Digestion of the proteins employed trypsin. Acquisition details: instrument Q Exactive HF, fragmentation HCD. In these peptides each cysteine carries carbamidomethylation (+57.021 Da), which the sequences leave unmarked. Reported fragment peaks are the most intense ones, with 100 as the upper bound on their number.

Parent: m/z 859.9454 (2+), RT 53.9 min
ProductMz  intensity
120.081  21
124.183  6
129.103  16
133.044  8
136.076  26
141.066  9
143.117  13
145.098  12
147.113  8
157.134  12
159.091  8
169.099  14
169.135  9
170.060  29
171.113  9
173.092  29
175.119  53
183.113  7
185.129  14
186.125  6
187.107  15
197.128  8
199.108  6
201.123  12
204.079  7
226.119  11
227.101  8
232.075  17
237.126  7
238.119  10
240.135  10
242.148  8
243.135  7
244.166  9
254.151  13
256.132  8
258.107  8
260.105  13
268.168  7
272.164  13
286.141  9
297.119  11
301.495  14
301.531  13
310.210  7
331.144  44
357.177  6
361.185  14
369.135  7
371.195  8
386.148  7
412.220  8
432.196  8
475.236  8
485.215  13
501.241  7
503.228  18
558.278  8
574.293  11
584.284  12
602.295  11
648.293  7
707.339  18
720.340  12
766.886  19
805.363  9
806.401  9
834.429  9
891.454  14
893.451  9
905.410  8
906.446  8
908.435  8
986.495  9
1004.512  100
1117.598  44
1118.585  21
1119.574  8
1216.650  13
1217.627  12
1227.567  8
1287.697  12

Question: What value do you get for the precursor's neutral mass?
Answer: First m/z − 1.00728, then × 2: 1717.876 Da.

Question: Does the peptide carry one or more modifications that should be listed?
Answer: None to report.

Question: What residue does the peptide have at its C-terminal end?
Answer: Lysine [K].

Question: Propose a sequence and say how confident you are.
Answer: TAVCAVLPTVSNDMLK, almost certain, 99%

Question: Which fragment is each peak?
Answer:
ion	m/z
y1	147.113
y6	707.339
y7	806.401
y9	1004.512
y10	1117.598
y11	1216.650
y12	1287.697
b2	173.092
b3	272.164
b4	432.196
b5	503.228
b6	602.295
y1-H2O	129.103
y9-H2O	986.495
b3-H2O	254.151
b5-H2O	485.215
b6-H2O	584.284
a2	145.098
a3	244.166
a5	475.236
internal-VLP	310.210
internal-AVC	331.144
immonium C(cam)	133.044

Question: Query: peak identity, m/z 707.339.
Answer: The ion at m/z 707.339 is y6, corresponding to the last 6 residues (SNDMLK), charge 1+.

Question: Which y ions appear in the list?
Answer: y1, y6, y7, y9, y10, y11 and y12.

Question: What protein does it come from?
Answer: Tat pathway signal protein (OGH68_16075, A0ABY6I771), residues 687 to 702.